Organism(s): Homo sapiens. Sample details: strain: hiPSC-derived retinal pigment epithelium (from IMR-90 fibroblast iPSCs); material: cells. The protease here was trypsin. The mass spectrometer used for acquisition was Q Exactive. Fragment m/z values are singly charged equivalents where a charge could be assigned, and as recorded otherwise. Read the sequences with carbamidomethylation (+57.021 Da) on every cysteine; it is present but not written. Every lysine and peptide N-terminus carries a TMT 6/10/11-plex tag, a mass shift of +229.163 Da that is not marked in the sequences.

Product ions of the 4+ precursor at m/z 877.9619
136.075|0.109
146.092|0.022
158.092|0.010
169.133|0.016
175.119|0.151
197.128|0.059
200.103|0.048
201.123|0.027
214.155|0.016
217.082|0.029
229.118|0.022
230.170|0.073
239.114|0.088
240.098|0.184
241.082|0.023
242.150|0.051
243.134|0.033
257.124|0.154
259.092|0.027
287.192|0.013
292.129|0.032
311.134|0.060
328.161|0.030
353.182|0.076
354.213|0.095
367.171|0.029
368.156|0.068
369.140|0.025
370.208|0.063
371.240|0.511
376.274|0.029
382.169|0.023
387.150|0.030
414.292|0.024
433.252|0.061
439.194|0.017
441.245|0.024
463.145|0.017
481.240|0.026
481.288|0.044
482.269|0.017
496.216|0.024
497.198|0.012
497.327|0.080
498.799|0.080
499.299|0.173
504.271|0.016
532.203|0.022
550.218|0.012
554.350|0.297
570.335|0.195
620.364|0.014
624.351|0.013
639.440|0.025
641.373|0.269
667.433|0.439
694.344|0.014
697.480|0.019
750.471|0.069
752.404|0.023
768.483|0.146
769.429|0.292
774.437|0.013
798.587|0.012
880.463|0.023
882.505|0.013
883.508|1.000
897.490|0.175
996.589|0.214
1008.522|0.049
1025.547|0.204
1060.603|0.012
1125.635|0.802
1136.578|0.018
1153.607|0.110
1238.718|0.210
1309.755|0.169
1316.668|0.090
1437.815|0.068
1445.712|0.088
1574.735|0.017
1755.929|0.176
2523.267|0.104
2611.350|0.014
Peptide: GPLGLTDLELAQQLQQEEYQQQQAAQPVR
Assignment confidence: high, 99%
Modifications: only the fixed ones
Calculated monoisotopic mass: 3507.8161 Da
Precursor error: +0.7 ppm
Bond coverage: 22 of 28
Species: Homo sapiens
Residues the ladder does not order: P2-L3, Q13-E17, P27-V28
Annotation:
m/z 883.508: b7
m/z 1125.635: b9
m/z 371.240: y3
m/z 667.433: b5
m/z 554.350: b4
m/z 769.429: y7
m/z 641.373: y6
m/z 996.589: b8
m/z 1238.718: b10
m/z 1025.547: y9
m/z 570.335: y5
m/z 897.490: y8
m/z 499.299: y4
m/z 1309.755: b11
m/z 257.124: QQ internal
m/z 175.119: y1
m/z 768.483: b6
m/z 1153.607: y10
m/z 136.075: immonium Y
m/z 354.213: y3-NH3
m/z 1316.668: y11
m/z 1445.712: y12
m/z 497.327: b3
m/z 230.170: cleaved tag
m/z 750.471: b6-H2O
m/z 1437.815: b12
m/z 370.208: QQL internal
m/z 197.128: PV internal
m/z 242.150: QL internal
m/z 1008.522: y9-NH3
m/z 200.103: AQ internal
m/z 481.288: y4-H2O
m/z 243.134: LE internal
m/z 292.129: YQ internal
m/z 387.150: QEE internal
m/z 328.161: AQQ internal
m/z 217.082: TD internal
m/z 259.092: EE internal
m/z 201.123: DL-CO internal
m/z 639.440: a5
m/z 369.140: QEE-H2O internal
m/z 441.245: LAQQ internal
m/z 880.463: y8-NH3
m/z 241.082: EE-H2O internal
m/z 752.404: y7-NH3
m/z 229.118: DL internal
m/z 1136.578: y10-NH3
m/z 482.269: y4-NH3
m/z 169.133: PV-CO internal
m/z 214.155: QL-CO internal
m/z 287.192: b1
m/z 624.351: y6-NH3
m/z 550.218: QEEY internal
m/z 158.092: y1-NH3